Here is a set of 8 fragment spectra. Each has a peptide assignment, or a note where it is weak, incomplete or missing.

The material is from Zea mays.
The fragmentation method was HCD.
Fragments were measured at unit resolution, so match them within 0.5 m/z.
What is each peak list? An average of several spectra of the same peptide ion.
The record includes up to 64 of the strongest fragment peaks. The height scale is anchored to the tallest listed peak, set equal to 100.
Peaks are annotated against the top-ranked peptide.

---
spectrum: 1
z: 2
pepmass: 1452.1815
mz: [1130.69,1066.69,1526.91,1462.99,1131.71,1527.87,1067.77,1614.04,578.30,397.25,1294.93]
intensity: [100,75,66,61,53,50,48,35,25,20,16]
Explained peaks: 578.30 (b7+); 1130.69 (y12+); 1131.71 (y12+ isotope); 1526.91 (y16+); 1527.87 (y16+ isotope); 1614.04 (y17+)
Assignment: AYGGDGGAYYEWSPADLPM[Oxidation]LGVASIGAAK
Confidence in the match: possible

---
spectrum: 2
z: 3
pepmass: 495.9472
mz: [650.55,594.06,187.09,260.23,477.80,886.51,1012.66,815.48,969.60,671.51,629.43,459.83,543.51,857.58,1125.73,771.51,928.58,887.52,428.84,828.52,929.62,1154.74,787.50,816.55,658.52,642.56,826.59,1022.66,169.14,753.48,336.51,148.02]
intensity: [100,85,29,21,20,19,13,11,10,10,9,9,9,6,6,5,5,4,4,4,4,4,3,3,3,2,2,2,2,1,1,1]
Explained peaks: 169.14 (b2-H2O+); 187.09 (b2+); 260.23 (y2+); 543.51 (y10++); 594.06 (y11++); 650.55 (y12++); 671.51 (y7+); 787.50 (a7+); 815.48 (b7+); 816.55 (b7+ isotope); 886.51 (b8+); 887.52 (b8+ isotope)
Assignment: DALTREEAVGLALK
Confidence in the match: confident
Chemical formula: C64H112N18O22

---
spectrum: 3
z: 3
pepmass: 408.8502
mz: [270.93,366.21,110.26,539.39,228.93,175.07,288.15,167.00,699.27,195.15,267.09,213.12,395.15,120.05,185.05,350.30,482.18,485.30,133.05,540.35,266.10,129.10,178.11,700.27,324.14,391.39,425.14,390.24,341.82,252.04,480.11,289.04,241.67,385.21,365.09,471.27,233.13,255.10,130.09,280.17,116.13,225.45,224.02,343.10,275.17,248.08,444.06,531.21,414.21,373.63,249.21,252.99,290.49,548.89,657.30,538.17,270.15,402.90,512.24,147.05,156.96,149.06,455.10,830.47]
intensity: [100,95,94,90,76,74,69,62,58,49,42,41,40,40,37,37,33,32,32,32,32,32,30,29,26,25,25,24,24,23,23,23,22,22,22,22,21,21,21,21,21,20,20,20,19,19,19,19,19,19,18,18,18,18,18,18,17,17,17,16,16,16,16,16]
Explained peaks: 129.10 (b2+); 175.07 (y1+); 213.12 (y3++); 241.67 (y4++); 248.08 (b3-H2O+); 266.10 (b3+); 270.15 (y5++ or y2-H2O+); 288.15 (y2+); 350.30 (y6++); 366.21 (y9+++); 395.15 (b4+); 402.90 (prec-H2O+++); 425.14 (y3+); 480.11 (y8++); 482.18 (y4+); 539.39 (y5+); 540.35 (y5+ isotope); 548.89 (y9++); 699.27 (y6+); 700.27 (y6+ isotope); 830.47 (y7+)
Assignment: AGHEMC[Carbamidomethyl]GGHIR
Confidence in the match: confident
Chemical formula: C48H77N19O15S2

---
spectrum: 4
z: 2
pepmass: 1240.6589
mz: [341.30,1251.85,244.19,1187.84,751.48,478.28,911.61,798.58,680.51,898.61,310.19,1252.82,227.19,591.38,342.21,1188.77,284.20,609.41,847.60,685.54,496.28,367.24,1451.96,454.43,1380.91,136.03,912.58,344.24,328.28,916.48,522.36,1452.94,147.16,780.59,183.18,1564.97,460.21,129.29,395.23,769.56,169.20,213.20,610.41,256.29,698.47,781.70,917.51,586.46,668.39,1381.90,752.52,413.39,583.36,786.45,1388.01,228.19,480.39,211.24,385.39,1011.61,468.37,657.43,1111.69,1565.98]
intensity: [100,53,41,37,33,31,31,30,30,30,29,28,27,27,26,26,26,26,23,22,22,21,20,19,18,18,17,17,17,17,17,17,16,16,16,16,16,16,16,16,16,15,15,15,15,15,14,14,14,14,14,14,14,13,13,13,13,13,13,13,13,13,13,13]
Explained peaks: 129.29 (y1-H2O+); 147.16 (y1+); 169.20 (b2-H2O+); 227.19 (y2-NH3+); 244.19 (y2+); 256.29 (a3+); 284.20 (b3+); 341.30 (y3+); 395.23 (b4-H2O+); 413.39 (b4+); 454.43 (y4+); 496.28 (b5-H2O+); 609.41 (b6-H2O+); 680.51 (b7-H2O+); 698.47 (b7+); 751.48 (b8-H2O+); 752.52 (b8-H2O+ isotope); 769.56 (b8+); 780.59 (y8+); 898.61 (b9-H2O+); 916.48 (b9+); 1011.61 (b10-H2O+); 1251.85 (y13+); 1252.82 (y13+ isotope); 1380.91 (y14+); 1381.90 (y14+ isotope); 1451.96 (y15+); 1452.94 (y15+ isotope); 1564.97 (y16+); 1565.98 (y16+ isotope)
Assignment: EGPETIAAFIAEPVM[Oxidation]GAGGVILPPK
Confidence in the match: confident
Chemical formula: C113H182N26O34S

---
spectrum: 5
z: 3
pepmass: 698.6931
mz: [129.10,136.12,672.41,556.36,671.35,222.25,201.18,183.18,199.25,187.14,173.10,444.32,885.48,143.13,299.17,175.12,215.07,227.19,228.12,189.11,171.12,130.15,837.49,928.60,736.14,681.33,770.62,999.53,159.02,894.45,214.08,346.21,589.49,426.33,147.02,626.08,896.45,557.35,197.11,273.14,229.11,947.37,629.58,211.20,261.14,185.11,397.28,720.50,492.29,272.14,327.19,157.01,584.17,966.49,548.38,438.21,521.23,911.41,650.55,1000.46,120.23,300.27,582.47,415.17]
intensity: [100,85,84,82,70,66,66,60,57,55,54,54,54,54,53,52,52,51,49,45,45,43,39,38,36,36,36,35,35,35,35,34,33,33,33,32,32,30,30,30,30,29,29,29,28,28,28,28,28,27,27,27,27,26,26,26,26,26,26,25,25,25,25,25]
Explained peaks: 129.10 (b2+); 175.12 (y1+); 272.14 (y3-NH3+); 299.17 (b4+); 346.21 (y4+); 548.38 (y11++); 556.36 (y6+); 557.35 (y6+ isotope); 584.17 (y12++); 671.35 (y7+); 885.48 (y9+); 911.41 (b9-NH3+); 928.60 (b9+); 999.53 (b10+); 1000.46 (b10+ isotope)
Assignment: AGVALNC[Carbamidomethyl]LEAPLDVDIPGGGR
Confidence in the match: confident
Chemical formula: C89H148N26O30S

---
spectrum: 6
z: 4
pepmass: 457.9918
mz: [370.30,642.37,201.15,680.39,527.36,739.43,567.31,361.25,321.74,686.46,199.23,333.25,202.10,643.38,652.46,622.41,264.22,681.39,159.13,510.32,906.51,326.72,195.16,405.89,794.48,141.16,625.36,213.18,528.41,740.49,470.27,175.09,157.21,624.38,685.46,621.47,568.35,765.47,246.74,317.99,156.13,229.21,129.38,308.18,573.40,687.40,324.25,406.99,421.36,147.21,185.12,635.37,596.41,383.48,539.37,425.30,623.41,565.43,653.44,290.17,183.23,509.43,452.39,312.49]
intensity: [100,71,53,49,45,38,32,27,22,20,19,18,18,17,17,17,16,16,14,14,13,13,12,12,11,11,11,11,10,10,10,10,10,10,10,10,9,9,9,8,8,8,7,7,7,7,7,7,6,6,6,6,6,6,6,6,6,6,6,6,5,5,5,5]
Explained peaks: 157.21 (y1-H2O+); 159.13 (immonium W); 175.09 (y1+); 264.22 (y5++); 321.74 (y6++); 333.25 (y3+); 370.30 (y7++); 405.89 (y8++); 452.39 (y4-H2O+); 470.27 (y4+); 509.43 (y5-H2O+); 527.36 (y5+); 528.41 (y5+ isotope); 567.31 (b5+); 568.35 (b5+ isotope); 624.38 (y6-H2O+); 625.36 (y6-NH3+); 642.37 (y6+); 643.38 (y6+ isotope); 680.39 (b6+ or b13++); 739.43 (y7+); 740.49 (y7+ isotope); 765.47 (a7+); 906.51 (b8+)
Assignment: DAWHGLILLAPN[Deamidated]GHGTR
Confidence in the match: confident
Chemical formula: C82H125N25O23

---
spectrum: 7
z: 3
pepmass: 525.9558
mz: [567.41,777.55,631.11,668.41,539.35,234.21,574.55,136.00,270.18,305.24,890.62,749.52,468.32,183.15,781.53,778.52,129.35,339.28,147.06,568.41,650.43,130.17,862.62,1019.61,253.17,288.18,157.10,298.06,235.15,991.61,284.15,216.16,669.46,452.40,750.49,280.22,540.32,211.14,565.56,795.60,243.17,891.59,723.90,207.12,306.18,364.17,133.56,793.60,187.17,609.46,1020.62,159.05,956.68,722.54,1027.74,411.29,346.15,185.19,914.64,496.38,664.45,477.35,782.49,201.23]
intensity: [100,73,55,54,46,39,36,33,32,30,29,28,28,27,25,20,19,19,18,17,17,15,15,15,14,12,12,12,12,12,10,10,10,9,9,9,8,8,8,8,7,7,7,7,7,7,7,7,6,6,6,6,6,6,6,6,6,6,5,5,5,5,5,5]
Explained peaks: 136.00 (immonium Y); 147.06 (y1+); 216.16 (y2-H2O+); 234.21 (y2+); 270.18 (y5++); 288.18 (a2+ or y3-NH3+); 305.24 (y3+); 411.29 (b3-H2O+); 468.32 (y4+); 496.38 (y9++); 539.35 (y5+); 540.32 (y5+ isotope); 565.56 (y10-H2O++); 567.41 (b4-H2O+); 568.41 (b4-H2O+ isotope); 574.55 (y10++); 631.11 (y11++); 664.45 (b5-H2O+); 668.41 (y6+); 669.46 (y6+ isotope); 723.90 (y12++); 777.55 (b6-H2O+); 778.52 (b6-H2O+ isotope); 781.53 (y7+); 782.49 (y7+ isotope); 795.60 (b6+); 890.62 (b7-H2O+); 991.61 (y9+); 1019.61 (b8-H2O+)
Assignment: EWLRPLLEAYASK
Confidence in the match: confident
Chemical formula: C74H114N18O20

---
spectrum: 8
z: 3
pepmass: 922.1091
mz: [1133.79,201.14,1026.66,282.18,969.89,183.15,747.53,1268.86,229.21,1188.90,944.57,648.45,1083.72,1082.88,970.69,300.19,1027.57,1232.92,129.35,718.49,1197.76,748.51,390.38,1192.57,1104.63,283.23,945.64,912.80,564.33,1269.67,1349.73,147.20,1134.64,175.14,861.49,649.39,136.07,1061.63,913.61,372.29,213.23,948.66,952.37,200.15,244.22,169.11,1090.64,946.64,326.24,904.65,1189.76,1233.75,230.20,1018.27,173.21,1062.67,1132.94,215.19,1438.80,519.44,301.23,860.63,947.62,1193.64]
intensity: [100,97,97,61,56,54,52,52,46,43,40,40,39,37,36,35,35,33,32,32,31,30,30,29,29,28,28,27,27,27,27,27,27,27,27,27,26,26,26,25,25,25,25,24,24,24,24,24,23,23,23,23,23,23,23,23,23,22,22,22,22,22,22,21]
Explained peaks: 147.20 (y1+); 201.14 (a2+); 229.21 (b2+); 300.19 (b3+); 372.29 (y3-H2O+); 390.38 (y3+); 519.44 (y4+); 648.45 (y5+); 747.53 (y6+); 748.51 (y6+ isotope); 860.63 (y7+); 947.62 (y8+); 969.89 (y16++); 1026.66 (y17++); 1061.63 (y9+); 1082.88 (y18++); 1133.79 (y19++); 1192.57 (y10+); 1193.64 (y10+ isotope); 1197.76 (y20++ or b11+); 1232.92 (y21++); 1268.86 (y22++); 1438.80 (y12+)
Assignment: EVAAQTLLNEQEN[Deamidated]MMNSIVEESRK
Confidence in the match: unlikely
Other candidates: EVAAQTLLNEQENMMN[Deamidated]SIVEESRK (unlikely); EVAAQTLLNEQ[Deamidated]ENMMNSIVEESRK (unlikely); EVAAQTLLN[Deamidated]EQENMMNSIVEESRK (unlikely)
The site of the modification is ambiguous.